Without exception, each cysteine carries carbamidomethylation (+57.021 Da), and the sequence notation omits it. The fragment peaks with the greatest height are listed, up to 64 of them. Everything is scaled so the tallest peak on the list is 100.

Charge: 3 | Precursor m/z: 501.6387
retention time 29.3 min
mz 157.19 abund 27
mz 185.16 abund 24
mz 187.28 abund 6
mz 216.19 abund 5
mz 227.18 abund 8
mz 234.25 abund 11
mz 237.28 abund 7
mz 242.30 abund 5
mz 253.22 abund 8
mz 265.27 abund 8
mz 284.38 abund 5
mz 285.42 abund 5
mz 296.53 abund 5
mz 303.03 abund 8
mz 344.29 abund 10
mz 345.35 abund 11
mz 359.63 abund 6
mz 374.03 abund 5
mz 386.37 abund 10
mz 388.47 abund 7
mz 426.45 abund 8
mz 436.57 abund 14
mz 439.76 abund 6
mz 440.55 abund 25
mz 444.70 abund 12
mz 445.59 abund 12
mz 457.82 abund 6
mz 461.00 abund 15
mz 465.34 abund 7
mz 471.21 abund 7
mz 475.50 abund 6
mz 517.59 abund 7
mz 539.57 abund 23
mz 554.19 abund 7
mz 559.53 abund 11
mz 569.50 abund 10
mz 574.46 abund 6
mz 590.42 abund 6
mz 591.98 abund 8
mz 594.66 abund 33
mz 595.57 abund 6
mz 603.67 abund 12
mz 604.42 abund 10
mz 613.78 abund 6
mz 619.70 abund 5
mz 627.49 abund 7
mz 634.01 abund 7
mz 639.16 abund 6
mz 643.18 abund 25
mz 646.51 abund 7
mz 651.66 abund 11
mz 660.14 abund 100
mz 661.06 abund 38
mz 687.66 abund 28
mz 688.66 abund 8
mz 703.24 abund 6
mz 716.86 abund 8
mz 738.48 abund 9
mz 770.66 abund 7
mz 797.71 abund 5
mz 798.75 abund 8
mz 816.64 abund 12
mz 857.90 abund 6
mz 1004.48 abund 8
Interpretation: AIIQYKVPVKESK (good)
Mods: none
Calculated mass: 1501.8868 Da
Intensity explained: 45%
Backbone bonds with an ion: 6 of 12
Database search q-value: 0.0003
Observed mass: 1501.894 Da
Residues whose order the peaks leave open: A1-I2, Y5-V7, V9-E11, S12-K13
Fragment matches:
mz 157.19 abund 27 <a2>
mz 185.16 abund 24 <b2>
mz 187.28 abund 6 <?>
mz 216.19 abund 5 <y2-H2O>
mz 227.18 abund 8 <?>
mz 234.25 abund 11 <y2>
mz 237.28 abund 7 <?>
mz 242.30 abund 5 <?>
mz 253.22 abund 8 <?>
mz 265.27 abund 8 <?>
mz 284.38 abund 5 <?>
mz 285.42 abund 5 <?>
mz 296.53 abund 5 <?>
mz 303.03 abund 8 <?>
mz 344.29 abund 10 <y6^2>
mz 345.35 abund 11 <y3-H2O>
mz 359.63 abund 6 <?>
mz 374.03 abund 5 <?>
mz 386.37 abund 10 <?>
mz 388.47 abund 7 <?>
mz 426.45 abund 8 <b4>
mz 436.57 abund 14 <?>
mz 439.76 abund 6 <?>
mz 440.55 abund 25 <y11^3>
mz 444.70 abund 12 <?>
mz 445.59 abund 12 <?>
mz 457.82 abund 6 <?>
mz 461.00 abund 15 <?>
mz 465.34 abund 7 <?>
mz 471.21 abund 7 <?>
mz 475.50 abund 6 <?>
mz 517.59 abund 7 <?>
mz 539.57 abund 23 <y9^2>
mz 554.19 abund 7 <?>
mz 559.53 abund 11 <?>
mz 569.50 abund 10 <?>
mz 574.46 abund 6 <?>
mz 590.42 abund 6 <y5>
mz 591.98 abund 8 <?>
mz 594.66 abund 33 <y10-H2O^2>
mz 595.57 abund 6 <?>
mz 603.67 abund 12 <y10^2>
mz 604.42 abund 10 <?>
mz 613.78 abund 6 <?>
mz 619.70 abund 5 <?>
mz 627.49 abund 7 <?>
mz 634.01 abund 7 <?>
mz 639.16 abund 6 <?>
mz 643.18 abund 25 <?>
mz 646.51 abund 7 <?>
mz 651.66 abund 11 <?>
mz 660.14 abund 100 <y11^2>
mz 661.06 abund 38 <?>
mz 687.66 abund 28 <y6>
mz 688.66 abund 8 <y6+i>
mz 703.24 abund 6 <?>
mz 716.86 abund 8 <?>
mz 738.48 abund 9 <?>
mz 770.66 abund 7 <?>
mz 797.71 abund 5 <?>
mz 798.75 abund 8 <?>
mz 816.64 abund 12 <b7>
mz 857.90 abund 6 <?>
mz 1004.48 abund 8 <?>

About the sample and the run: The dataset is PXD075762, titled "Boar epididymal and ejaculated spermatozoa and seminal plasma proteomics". The biological source of the sample is Sus scrofa domesticus. Experimental condition: strain: Pietrain; material: epididymal spermatozoa; health: mature fertile; fraction: gel band 16; extract: SDS extraction, SDS-PAGE in-gel tryptic digest. Enzymatic digestion was performed using trypsin. Mass spectrometer: LTQ Orbitrap Velos. Fragmentation method: CID. Low-resolution MS/MS; allow 0.5 m/z on fragment masses.